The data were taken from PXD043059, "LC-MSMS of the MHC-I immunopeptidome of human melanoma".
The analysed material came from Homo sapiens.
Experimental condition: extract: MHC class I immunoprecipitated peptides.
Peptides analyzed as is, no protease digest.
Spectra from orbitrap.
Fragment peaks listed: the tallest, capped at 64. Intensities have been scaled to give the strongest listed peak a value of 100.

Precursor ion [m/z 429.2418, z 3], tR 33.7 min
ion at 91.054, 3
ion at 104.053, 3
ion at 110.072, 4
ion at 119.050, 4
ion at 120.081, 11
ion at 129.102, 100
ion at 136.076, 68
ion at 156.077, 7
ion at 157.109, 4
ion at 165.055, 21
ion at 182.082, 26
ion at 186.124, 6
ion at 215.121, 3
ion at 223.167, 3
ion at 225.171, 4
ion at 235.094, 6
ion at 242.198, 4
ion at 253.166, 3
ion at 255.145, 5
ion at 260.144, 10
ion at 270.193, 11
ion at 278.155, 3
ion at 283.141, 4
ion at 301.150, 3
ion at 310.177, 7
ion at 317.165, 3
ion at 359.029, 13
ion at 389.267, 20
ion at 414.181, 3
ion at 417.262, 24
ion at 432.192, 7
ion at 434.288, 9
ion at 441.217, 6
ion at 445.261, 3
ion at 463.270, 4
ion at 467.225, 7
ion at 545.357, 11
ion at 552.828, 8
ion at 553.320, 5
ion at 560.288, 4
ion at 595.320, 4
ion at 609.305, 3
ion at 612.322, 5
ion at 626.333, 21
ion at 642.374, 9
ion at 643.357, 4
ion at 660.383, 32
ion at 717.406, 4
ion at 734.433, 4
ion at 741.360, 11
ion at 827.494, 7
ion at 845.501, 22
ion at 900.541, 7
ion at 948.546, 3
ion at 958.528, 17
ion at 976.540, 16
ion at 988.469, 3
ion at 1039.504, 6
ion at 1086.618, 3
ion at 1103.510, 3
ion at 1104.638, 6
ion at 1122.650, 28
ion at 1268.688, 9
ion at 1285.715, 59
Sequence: RLFKDGKMKY - confident, 99%
Explained intensity: 62% | Cleavages seen: 8 of 9 | Protein: Prostaglandin G/H synthase 2 (PTGS2, P35354) | Location: 231-240 | Residues the ladder does not order: R1-L2
Annotated peaks: {"y1": 182.082, "y2": 310.177, "y3": 441.217, "y5": 626.333, "y6": 741.360, "b2": 270.193, "b3": 417.262, "b4": 545.357, "b5": 660.383, "b6": 717.406, "b7": 845.501, "b8": 976.540, "b9": 1104.638, "b9^2": 552.828, "y5-NH3": 609.305, "b2-NH3": 253.166, "b5-H2O": 642.374, "b5-NH3": 643.357, "b7-H2O": 827.494, "b8-H2O": 958.528, "b9-H2O": 1086.618, "a2": 242.198, "a3": 389.267, "a8": 948.546, "precursor": 1285.715, "internal-GK": 186.124, "internal-KM": 260.144, "internal-KDG": 301.150, "internal-GKM": 317.165, "internal-DGKM": 432.192, "internal-GKMK": 445.261, "immonium M": 104.053, "immonium F": 120.081, "immonium Y": 136.076}